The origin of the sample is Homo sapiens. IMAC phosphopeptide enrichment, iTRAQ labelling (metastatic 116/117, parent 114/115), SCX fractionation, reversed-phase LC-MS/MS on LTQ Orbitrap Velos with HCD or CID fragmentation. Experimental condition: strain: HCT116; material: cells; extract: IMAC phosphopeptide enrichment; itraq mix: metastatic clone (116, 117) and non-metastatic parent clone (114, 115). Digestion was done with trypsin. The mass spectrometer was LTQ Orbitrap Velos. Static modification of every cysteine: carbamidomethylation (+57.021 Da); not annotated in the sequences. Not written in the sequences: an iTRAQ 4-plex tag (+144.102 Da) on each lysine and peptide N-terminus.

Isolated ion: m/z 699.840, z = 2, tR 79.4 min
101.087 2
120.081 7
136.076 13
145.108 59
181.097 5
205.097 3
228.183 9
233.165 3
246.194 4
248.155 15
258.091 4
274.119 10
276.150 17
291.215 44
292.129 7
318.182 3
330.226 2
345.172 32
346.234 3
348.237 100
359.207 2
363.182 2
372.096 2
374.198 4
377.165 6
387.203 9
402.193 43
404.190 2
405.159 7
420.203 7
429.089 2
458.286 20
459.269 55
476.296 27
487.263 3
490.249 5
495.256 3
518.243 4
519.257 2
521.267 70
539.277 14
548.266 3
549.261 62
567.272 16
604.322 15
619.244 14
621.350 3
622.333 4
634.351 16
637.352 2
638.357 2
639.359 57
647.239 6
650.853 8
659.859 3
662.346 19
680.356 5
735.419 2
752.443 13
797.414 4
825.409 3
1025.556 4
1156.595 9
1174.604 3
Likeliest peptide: MS(+79.97)GFIYQGK (prob. 0.99)
Chemical formula: C55[13C]6H96N13[15N]2O18PS
Cleavages seen: 6 of 8
Residues the ladder does not order: S2-F4
Fragment ions:
- 120.081: Imm-F
- 136.076: Imm-Y
- 145.108: intact tag
- 205.097: int GF
- 248.155: a(1)
- 276.150: b(1)
- 291.215: y(1)
- 292.129: int YQ
- 318.182: int GFI
- 330.226: y(2)-H2O
- 345.172: b(2)-H3PO4
- 348.237: y(2)
- 372.096: int S(+79.97)GF
- 402.193: b(3)-H3PO4
- 458.286: y(3)-H2O
- 459.269: y(3)-NH3
- 476.296: y(3)
- 549.261: b(4)-H3PO4
- 619.244: a(4)
- 621.350: y(4)-H2O
- 622.333: y(4)-NH3
- 639.359: y(4)
- 647.239: b(4)
- 650.853: p-H3PO4²⁺
- 662.346: b(5)-H3PO4
- 735.419: y(5)-NH3
- 752.443: y(5)
- 825.409: b(6)-H3PO4
- 1025.556: y(8)-H3PO4